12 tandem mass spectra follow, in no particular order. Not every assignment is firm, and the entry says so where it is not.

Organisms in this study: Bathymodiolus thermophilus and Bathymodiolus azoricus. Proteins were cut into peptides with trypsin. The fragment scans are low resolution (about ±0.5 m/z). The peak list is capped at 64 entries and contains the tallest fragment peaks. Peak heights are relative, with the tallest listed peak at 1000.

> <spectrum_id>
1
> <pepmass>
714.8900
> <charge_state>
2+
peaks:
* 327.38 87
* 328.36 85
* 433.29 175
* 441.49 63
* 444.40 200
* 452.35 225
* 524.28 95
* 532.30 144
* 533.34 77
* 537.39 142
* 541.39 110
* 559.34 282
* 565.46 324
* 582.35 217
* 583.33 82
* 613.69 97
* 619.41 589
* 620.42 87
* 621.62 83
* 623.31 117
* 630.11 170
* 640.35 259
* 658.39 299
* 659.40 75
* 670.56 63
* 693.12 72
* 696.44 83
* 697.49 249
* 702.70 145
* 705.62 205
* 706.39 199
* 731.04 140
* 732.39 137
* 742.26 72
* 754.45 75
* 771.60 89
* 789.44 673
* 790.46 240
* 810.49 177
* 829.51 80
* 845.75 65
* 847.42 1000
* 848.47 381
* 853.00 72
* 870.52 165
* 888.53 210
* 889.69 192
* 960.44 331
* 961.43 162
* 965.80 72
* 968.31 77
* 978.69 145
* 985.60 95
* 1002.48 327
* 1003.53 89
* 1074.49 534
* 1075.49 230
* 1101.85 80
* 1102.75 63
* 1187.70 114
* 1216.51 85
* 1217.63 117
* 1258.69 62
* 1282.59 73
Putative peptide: no confident match
Neutral mass: 1427.765 Da

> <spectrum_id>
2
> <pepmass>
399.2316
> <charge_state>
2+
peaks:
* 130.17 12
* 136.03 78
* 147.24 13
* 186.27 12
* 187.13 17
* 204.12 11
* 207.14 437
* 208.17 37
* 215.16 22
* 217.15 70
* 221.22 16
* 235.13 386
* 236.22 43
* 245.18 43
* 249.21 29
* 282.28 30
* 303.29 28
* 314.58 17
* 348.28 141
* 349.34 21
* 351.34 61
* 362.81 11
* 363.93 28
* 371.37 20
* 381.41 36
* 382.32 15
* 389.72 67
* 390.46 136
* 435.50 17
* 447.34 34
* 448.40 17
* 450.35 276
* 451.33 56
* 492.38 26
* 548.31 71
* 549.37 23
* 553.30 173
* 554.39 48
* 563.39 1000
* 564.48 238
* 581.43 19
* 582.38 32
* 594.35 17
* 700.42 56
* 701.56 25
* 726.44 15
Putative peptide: AYIVFGK
Reliability: 90%
Neutral mass: 796.449 Da
What each peak is:
mz,ion
136.03,Y immonium
207.14,a2
217.15,b2-H2O
235.13,b2
282.28,y5^2
348.28,b3
351.34,y3
363.93,y6^2
390.46,parent-H2O^2
447.34,b4
450.35,y4
451.33,y4 isotope
563.39,y5
564.48,y5 isotope

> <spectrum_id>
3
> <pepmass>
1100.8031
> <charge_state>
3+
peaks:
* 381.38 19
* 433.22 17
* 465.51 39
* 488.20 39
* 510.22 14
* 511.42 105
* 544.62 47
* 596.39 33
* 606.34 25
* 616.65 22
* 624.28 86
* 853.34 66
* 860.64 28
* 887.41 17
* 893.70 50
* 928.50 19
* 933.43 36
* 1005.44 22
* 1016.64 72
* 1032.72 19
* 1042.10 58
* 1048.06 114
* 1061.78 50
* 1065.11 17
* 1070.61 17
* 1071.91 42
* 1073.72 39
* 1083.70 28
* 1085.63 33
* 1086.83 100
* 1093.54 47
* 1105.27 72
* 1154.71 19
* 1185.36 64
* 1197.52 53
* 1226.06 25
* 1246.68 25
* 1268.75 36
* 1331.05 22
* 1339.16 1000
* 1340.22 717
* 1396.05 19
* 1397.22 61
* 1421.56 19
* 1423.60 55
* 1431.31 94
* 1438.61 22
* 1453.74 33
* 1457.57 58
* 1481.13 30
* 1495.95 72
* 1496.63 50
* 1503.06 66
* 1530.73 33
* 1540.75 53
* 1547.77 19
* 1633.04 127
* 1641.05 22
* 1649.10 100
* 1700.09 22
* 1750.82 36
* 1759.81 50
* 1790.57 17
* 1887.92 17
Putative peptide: not identified
Neutral mass: 3299.387 Da

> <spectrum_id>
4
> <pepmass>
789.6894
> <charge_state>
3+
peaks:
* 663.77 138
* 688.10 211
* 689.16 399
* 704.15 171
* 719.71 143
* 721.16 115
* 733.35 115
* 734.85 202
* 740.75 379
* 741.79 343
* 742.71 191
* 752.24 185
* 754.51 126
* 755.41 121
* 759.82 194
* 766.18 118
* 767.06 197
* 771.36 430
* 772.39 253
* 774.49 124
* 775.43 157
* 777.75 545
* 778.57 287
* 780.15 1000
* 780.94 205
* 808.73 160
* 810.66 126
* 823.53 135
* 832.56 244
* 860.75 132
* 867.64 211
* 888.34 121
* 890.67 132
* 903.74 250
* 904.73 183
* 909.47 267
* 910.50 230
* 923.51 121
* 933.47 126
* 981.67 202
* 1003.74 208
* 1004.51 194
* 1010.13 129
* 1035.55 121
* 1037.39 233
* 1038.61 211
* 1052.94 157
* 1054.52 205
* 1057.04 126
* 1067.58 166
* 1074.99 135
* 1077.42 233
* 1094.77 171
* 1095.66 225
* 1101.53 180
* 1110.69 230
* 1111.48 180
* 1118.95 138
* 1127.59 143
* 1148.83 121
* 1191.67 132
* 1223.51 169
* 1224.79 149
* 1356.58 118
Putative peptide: no confident match
Neutral mass: 2366.046 Da

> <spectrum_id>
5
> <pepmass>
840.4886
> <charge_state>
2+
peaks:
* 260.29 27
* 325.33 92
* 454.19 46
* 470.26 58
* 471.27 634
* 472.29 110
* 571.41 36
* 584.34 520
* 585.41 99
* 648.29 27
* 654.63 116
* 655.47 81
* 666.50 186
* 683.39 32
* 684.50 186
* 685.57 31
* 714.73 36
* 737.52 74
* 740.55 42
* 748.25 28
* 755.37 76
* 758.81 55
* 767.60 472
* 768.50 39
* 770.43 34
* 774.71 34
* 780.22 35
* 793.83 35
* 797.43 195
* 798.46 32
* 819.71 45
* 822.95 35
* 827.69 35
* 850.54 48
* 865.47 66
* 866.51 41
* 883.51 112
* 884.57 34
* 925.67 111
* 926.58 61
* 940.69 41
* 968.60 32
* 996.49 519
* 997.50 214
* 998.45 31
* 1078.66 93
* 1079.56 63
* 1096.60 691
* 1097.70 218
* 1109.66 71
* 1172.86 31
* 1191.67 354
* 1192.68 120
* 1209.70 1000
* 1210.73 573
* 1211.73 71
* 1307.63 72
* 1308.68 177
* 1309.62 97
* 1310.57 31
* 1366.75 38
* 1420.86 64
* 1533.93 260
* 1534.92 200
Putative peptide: no peptide assigned
Neutral mass: 1678.963 Da

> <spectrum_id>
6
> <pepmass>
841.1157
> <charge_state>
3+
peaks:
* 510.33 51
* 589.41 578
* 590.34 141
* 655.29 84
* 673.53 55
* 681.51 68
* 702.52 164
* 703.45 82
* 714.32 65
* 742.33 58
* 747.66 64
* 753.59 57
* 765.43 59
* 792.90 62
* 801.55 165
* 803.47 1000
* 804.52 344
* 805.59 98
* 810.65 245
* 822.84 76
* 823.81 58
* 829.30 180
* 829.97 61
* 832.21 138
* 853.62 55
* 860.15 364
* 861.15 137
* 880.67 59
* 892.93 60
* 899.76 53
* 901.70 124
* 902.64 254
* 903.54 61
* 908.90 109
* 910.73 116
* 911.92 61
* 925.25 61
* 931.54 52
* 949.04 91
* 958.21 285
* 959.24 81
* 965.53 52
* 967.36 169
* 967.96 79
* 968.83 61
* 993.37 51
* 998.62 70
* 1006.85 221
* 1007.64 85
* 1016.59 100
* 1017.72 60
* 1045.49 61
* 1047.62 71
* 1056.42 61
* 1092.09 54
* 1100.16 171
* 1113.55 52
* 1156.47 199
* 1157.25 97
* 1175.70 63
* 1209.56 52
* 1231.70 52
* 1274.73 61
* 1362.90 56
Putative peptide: not identified
Neutral mass: 2520.325 Da

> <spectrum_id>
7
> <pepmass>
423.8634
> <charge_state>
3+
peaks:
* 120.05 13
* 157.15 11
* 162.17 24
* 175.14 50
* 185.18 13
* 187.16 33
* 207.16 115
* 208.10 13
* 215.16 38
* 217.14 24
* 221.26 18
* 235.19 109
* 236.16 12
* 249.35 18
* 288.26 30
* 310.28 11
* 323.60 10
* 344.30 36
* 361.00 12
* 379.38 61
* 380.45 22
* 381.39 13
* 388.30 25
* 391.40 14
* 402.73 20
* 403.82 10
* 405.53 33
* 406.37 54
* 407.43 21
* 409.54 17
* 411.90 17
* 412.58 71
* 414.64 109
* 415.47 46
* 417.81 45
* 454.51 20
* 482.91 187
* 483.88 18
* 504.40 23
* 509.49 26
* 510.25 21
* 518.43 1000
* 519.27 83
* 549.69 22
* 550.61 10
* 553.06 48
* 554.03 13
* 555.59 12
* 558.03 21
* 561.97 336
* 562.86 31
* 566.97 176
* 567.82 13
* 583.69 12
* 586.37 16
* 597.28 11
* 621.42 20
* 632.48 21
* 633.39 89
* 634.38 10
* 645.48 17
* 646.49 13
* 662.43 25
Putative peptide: FSAGFNHGYNR
Reliability: 98%
Neutral mass: 1268.568 Da
What each peak is:
mz,ion
175.14,y1
207.16,a2
217.14,b2-H2O
235.19,b2
288.26,b3-H2O
454.51,y7^2
518.43,y9^2
561.97,y10^2

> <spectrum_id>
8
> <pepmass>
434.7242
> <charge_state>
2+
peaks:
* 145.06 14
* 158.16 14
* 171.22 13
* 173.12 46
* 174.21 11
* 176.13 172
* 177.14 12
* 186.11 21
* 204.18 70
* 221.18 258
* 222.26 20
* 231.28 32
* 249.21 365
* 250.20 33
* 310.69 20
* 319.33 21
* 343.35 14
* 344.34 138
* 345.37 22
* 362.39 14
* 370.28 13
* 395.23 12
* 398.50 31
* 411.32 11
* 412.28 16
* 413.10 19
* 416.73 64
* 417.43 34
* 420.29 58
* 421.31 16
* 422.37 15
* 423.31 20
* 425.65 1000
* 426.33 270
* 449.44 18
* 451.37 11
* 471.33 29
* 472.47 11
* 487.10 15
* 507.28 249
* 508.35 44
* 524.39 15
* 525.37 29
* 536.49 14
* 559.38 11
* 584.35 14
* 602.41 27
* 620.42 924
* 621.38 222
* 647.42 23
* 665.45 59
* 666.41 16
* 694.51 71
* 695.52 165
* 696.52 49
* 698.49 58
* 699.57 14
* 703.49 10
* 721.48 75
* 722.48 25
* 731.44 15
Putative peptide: FTLSTDGK
Reliability: 98%
Neutral mass: 867.434 Da
What each peak is:
mz,ion
186.11,y2-H2O
204.18,y2
221.18,a2
231.28,b2-H2O
249.21,b2
319.33,y3
344.34,b3-H2O
420.29,y4
421.31,y4 isotope
425.65,parent-H2O^2
507.28,y5
508.35,y5 isotope
602.41,y6-H2O
620.42,y6
621.38,y6 isotope
647.42,b6-H2O
665.45,b6
666.41,b6 isotope
694.51,a7
721.48,y7

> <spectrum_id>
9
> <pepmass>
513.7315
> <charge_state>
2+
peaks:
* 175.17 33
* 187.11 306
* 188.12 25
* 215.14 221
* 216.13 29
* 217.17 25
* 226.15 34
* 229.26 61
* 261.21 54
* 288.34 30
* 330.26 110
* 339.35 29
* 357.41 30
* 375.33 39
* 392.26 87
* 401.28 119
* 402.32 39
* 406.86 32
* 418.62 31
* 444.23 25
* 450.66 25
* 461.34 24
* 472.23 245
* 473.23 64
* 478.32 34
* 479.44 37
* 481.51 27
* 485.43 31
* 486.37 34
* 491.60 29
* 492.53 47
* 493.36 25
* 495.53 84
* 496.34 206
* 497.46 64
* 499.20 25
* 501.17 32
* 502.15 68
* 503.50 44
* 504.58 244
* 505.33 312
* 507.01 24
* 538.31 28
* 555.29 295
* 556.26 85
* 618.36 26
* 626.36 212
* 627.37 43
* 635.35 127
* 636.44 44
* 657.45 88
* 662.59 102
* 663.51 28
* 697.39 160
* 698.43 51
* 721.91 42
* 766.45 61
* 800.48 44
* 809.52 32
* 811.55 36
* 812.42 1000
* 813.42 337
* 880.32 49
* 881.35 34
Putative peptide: DVDAAYMNK
Reliability: 98%
Neutral mass: 1025.448 Da
What each peak is:
mz,ion
187.11,a2
215.14,b2
261.21,y2
330.26,b3
375.33,y3-NH3
392.26,y3
401.28,b4
402.32,b4 isotope
444.23,a5
472.23,b5
473.23,b5 isotope
504.58,parent-H2O^2
538.31,y4-NH3
555.29,y4
556.26,y4 isotope
626.36,y5
627.37,y5 isotope
635.35,b6
636.44,b6 isotope
697.39,y6
698.43,y6 isotope
766.45,b7
812.42,y7
813.42,y7 isotope
880.32,b8
881.35,b8 isotope

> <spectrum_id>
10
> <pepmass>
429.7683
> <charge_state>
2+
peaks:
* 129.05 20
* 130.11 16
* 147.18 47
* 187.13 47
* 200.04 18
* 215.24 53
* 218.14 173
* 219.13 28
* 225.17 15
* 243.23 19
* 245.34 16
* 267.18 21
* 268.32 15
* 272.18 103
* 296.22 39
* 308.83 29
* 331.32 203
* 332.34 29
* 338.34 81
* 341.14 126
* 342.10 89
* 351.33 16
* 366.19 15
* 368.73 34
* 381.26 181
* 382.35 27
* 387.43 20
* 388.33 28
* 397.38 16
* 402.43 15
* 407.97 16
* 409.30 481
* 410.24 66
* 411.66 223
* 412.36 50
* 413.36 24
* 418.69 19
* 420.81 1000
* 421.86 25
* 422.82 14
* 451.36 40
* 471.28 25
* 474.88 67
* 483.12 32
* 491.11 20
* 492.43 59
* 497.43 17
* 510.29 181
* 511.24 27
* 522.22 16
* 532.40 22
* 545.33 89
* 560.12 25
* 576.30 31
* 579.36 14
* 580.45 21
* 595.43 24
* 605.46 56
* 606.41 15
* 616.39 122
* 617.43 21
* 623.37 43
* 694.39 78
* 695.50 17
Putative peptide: ELALTLAK
Reliability: 80%
Neutral mass: 857.522 Da
What each peak is:
mz,ion
147.18,y1
218.14,y2
296.22,b3-H2O
331.32,y3
409.30,b4-H2O
410.24,b4-H2O isotope
420.81,parent-H2O^2
510.29,b5-H2O
511.24,b5-H2O isotope
545.33,y5
616.39,y6
617.43,y6 isotope
623.37,b6-H2O
694.39,b7-H2O
695.50,b7-H2O isotope

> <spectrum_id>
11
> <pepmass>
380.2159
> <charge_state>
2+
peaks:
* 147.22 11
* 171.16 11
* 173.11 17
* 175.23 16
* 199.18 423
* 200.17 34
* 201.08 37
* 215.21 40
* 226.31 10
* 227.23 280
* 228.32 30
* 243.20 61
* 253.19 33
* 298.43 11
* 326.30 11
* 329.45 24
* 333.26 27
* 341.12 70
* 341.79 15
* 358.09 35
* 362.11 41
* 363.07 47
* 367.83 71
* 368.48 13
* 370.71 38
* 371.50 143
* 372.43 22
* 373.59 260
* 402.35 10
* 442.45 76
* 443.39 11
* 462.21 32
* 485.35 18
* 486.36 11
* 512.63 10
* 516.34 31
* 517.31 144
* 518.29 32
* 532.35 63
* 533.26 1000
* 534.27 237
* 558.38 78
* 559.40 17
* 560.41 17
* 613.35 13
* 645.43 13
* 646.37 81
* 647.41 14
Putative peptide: LIAEGEK
Reliability: 75%
Neutral mass: 758.417 Da
What each peak is:
mz,ion
199.18,a2
227.23,b2
333.26,y3
371.50,parent-H2O^2
462.21,y4
516.34,y5-NH3
533.26,y5
534.27,y5 isotope
646.37,y6
647.41,y6 isotope

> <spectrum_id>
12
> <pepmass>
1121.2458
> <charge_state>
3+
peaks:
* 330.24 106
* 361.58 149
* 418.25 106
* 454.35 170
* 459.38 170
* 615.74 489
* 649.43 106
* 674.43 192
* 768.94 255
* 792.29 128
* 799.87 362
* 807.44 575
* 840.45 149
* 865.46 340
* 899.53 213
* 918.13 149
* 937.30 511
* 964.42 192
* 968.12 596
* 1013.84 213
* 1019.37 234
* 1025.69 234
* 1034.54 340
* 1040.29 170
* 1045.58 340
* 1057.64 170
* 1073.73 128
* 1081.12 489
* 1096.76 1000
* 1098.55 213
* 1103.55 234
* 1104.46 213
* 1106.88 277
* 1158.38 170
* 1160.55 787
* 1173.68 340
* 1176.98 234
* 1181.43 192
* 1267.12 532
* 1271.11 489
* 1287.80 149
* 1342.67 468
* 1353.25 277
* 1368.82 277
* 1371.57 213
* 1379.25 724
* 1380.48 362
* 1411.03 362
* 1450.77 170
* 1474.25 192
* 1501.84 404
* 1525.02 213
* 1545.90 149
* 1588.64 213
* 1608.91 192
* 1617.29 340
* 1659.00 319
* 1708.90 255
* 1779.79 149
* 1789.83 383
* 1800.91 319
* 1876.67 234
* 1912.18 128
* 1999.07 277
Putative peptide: NSQAITVDTIAPTLTINIDDTNLTTGESTTLK
Reliability: 85%
Neutral mass: 3360.716 Da
What each peak is:
mz,ion
330.24,b3
918.13,y17^2
937.30,y9
1025.69,y19^2
1160.55,y22^2
1267.12,y24^2
1342.67,b26^2
1450.77,b28^2